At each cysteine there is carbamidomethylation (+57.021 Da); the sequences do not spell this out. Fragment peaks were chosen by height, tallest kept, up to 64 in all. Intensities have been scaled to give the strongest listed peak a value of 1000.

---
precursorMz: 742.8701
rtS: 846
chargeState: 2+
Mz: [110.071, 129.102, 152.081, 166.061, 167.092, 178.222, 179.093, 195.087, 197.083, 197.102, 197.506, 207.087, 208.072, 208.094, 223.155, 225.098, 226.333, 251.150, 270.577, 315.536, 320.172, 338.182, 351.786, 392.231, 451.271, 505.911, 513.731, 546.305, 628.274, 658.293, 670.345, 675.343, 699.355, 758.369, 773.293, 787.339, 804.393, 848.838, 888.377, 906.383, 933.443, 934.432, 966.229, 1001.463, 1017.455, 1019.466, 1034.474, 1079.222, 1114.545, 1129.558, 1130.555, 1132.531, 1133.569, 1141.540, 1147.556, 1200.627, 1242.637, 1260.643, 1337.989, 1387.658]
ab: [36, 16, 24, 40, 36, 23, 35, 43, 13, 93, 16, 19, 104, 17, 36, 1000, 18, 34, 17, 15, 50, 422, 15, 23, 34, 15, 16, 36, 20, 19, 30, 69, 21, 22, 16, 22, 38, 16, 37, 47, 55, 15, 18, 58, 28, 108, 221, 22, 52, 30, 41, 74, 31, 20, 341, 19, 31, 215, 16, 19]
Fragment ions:
546.305 y4
675.343 y5 +E
804.393 y6 +E
933.443 y7 +E
1034.474 y8 +T
1147.556 y9 +L
1260.643 y10 +I
699.355 y11++ +H
225.098 b2 +SH
338.182 b3 +I
451.271 b4 +L
129.102 y1-H2O
1017.455 y8-NH3
1129.558 y9-H2O
1130.555 y9-NH3
1242.637 y10-H2O
207.087 b2-H2O
320.172 b3-H2O
197.102 a2
223.155 internal HI-CO
251.150 internal HI
110.071 immonium H
Peptide: SHILTEEERQDK
Est. probability: 99%
Not ruled out: n/a
Bonds covered: 8 of 11

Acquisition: Acquired with HCD fragmentation. Source: synthetic peptides.